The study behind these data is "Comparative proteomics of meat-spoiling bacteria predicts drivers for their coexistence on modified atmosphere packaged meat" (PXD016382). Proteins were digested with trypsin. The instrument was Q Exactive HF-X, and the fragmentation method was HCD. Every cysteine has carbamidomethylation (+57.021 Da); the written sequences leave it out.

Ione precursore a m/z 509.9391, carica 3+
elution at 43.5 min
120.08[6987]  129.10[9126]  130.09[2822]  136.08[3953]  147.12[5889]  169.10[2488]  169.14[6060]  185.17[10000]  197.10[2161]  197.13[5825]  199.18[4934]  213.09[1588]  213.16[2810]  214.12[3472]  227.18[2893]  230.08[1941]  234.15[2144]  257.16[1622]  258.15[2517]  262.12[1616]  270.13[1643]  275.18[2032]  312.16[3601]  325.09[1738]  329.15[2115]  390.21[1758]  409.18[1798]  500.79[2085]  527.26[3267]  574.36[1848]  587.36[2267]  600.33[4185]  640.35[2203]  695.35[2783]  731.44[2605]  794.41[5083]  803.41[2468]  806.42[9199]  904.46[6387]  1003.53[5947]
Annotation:
y1 +K: 147.12
y2 +Q: 275.18
y3 +D: 390.21
y4 +H: 527.26
y5 +L: 640.35
y6 +Y: 803.41
y7 +T: 904.46
y8 +V: 1003.53
y10^2+ +PV: 600.33
b2 +VN: 214.12
b3 +D: 329.15
y1-H2O: 129.10
y1-NH3: 130.09
y2-H2O: 257.16
y2-NH3: 258.15
b2-NH3: 197.10
b4-NH3: 409.18
internal DPV: 312.16
imm. Y: 136.08
Best match: VNDPVVTYLHDQK
Certainty: confident
Modified residues: none | Chemical formula: C68H106N18O22 | Theoretical neutral mass: 1526.7729 Da | Share of listed intensity explained: 46% | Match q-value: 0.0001 | Protein match: LacI family transcriptional regulator (BTBSAS_20211, A0A1D2KQB7) | Observed mass: 1526.795 Da